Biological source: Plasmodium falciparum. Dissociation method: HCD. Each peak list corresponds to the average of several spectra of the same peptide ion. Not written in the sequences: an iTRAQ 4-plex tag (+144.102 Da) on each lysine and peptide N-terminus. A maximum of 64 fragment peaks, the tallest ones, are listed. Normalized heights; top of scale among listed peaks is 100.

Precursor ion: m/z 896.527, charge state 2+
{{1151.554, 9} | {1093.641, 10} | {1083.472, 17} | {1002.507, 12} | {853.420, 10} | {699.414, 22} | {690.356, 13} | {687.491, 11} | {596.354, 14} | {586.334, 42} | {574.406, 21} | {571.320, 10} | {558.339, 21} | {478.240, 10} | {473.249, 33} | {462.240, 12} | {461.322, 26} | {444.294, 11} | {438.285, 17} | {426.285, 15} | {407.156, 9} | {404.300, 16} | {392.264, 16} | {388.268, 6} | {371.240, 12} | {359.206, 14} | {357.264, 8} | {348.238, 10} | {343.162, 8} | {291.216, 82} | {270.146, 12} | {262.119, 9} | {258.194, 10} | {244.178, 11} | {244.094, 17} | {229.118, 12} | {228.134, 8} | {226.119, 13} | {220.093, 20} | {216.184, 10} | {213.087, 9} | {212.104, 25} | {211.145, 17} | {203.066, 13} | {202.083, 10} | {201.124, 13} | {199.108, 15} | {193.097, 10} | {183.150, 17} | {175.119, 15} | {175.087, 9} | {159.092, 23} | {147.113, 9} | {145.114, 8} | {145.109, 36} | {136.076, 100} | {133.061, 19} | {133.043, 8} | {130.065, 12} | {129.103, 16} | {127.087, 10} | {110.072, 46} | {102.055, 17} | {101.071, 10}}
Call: VDNLIYNEILGIK, 99%
Modified residues: only the fixed ones | Matched intensity: 45% | Residues the ladder does not order: Y6-E8
Peak identities: 291.22 is y(1), 404.30 is y(2), 461.32 is y(3), 574.41 is y(4), 687.49 is y(5), 1093.64 is y(8), 244.18 is b(1), 359.21 is b(2), 473.25 is b(3), 586.33 is b(4), 699.41 is b(5), 444.29 is y(3)-NH3, 216.18 is a(1), 558.34 is a(4), 343.16 is internal DNL, 407.16 is internal YNE, 102.06 is imm(E), 136.08 is imm(Y), 145.11 is cleaved tag